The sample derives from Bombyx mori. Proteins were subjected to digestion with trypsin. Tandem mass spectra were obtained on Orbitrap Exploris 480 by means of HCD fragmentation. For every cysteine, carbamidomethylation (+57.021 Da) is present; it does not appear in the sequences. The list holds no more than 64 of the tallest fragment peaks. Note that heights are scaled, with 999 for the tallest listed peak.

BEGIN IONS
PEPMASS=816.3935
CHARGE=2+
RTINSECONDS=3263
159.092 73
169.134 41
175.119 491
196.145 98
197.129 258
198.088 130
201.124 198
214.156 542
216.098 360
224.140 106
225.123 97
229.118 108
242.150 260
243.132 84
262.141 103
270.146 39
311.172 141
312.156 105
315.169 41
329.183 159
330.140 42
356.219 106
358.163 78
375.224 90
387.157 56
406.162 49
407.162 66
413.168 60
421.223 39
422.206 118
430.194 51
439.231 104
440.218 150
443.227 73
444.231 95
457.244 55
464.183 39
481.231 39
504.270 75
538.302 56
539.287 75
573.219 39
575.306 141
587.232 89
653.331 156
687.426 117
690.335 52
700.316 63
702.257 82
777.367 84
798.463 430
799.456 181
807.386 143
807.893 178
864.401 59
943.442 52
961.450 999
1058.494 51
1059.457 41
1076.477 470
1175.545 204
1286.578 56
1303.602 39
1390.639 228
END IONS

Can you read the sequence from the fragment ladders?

The 2+ precursor at m/z 816.3935 corresponds to a neutral mass of 1630.772 Da.

y series, C-terminal residue first, counted from water plus a proton (19.018):
y2 262.141: +243.123 = a gap that may be D + K, or R + S (this step gives no order)
y3 375.224: +113.083 = L/I
y4 504.270: +129.046 = E
y5 575.306: +71.036 = A
y6 690.335: +115.029 = D
y7 777.367: +87.032 = S
y8 864.401: +87.034 = S
y9 961.450: +97.049 = P
y10 1076.477: +115.027 = D
y11 1175.545: +99.068 = V
y12 1303.602: +128.057 = Q
y13 1390.639: +87.037 = S
How far from the last y ion to MH+? 241.14 = a gap that may be L/I + Q (this step gives no order)

b ladder from the N-terminus, baseline proton = 1.007:
b2 242.150: +241.143 = a gap that may be L/I + Q (this step gives no order)
b3 329.183: +87.033 = S
b4 457.244: +128.061 = Q

Reading, N- to C-terminus: {241.143}SQVDPSSDAEL{243.123} (unresolved stretches are given as masses). I and L are not distinguished.

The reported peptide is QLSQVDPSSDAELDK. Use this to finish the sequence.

- QL: calculated 241.143, observed 241.143
- DK: calculated 243.122, observed 243.123
Its calculated mass is 1630.769 Da, and the precursor gives 1630.772.

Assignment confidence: firm
Annotated peaks:
internal SQ-H2O	198.088
internal LS	201.124
a2	214.156
internal SQ	216.098
b2-H2O	224.140
b2-NH3	225.123
internal LD	229.118
b2	242.150
y2	262.141
b3-H2O	311.172
b3-NH3	312.156
internal SQV	315.169
b3	329.183
internal ELD	358.163
y3	375.224
internal SQVD	430.194
b4-H2O	439.231
b4-NH3	440.218
b4	457.244
y9^2+	481.231
y4	504.270
b5-H2O	538.302
b5-NH3	539.287
y5	575.306
internal PSSDAE	587.232
b6-H2O	653.331
y6	690.335
y7	777.367
p-H2O^2+	807.386
p-H2O^2+ iso1	807.893
y8	864.401
y9-H2O	943.442
y9	961.450
y10-NH3	1059.457
y10	1076.477
y11	1175.545
y12-NH3	1286.578
y12	1303.602
y13	1390.639